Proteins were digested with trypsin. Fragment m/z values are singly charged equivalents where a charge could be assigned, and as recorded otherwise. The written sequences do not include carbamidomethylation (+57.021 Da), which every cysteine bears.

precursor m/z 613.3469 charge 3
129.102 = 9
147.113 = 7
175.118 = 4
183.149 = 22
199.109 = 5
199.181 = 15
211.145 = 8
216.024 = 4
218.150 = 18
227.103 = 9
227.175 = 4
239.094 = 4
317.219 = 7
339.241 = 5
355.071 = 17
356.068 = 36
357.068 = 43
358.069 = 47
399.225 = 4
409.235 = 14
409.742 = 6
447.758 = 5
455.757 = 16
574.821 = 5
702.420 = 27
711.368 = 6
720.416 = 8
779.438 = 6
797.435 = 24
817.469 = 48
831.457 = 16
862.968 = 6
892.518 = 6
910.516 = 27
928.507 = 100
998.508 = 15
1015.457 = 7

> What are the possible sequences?
1. IPLKVETEPETNAVVAK (prob. 99%)

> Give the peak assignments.
y(1) 147.113
y(2) 218.150
y(3) 317.219
y(7) 702.420
y(8) 831.457
y(9) 928.507
y(16)++ 862.968
b(2) 211.145
b(8) 910.516
y(1)-H2O 129.102
y(9)-H2O++ 455.757
b(8)-H2O 892.518
a(2) 183.149
internal-EP-CO 199.109
internal-EP 227.103
internal-PLK 339.241

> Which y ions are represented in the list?
y1, y2, y3, y7, y8, y9 and y16.

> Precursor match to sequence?
The theoretical m/z is 613.3472, which gives an error of -0.4 ppm.